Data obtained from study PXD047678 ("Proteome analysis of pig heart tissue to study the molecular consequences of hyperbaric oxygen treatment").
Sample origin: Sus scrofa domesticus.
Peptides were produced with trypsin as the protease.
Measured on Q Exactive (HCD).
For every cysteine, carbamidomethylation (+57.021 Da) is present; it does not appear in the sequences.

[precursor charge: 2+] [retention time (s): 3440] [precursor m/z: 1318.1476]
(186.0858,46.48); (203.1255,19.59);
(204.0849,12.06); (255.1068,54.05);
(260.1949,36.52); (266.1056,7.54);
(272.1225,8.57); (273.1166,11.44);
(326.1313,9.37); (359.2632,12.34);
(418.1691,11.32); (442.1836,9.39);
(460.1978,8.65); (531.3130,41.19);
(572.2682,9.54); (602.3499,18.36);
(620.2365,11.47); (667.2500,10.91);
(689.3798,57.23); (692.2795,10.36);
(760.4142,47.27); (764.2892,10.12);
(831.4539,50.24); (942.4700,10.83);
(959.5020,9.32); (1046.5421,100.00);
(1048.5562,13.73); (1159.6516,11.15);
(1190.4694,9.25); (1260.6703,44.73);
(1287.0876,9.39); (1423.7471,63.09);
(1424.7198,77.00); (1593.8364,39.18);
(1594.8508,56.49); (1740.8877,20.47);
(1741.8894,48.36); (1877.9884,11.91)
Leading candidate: NASYSDSGLFGIYTISQAASAGDVIK, probability 0.99
PTMs: none; Formula: C116H179N29O41; Calculated monoisotopic mass: 2634.2813 Da; Precursor mass error: -0.3 ppm; Share of listed intensity explained: 73%; Backbone bonds with an ion: 15 of 25; Precursor neutral mass: 2634.281 Da; Cleavage: one end was not made by the enzyme
Explained peaks: 186.0858 -> b2, 255.1068 -> b3-H2O, 260.1949 -> y2, 272.1225 -> int. GDV, 273.1166 -> b3, 359.2632 -> y3, 418.1691 -> b4-H2O, 531.3130 -> y5, 602.3499 -> y6, 620.2365 -> b6-H2O, 689.3798 -> y7, 760.4142 -> y8, 764.2892 -> b8-H2O, 831.4539 -> y9, 942.4700 -> y10-NH3, 959.5020 -> y10, 1046.5421 -> y11, 1260.6703 -> y13, 1423.7471 -> y14, 1593.8364 -> y16, 1594.8508 -> y16 iso1, 1740.8877 -> y17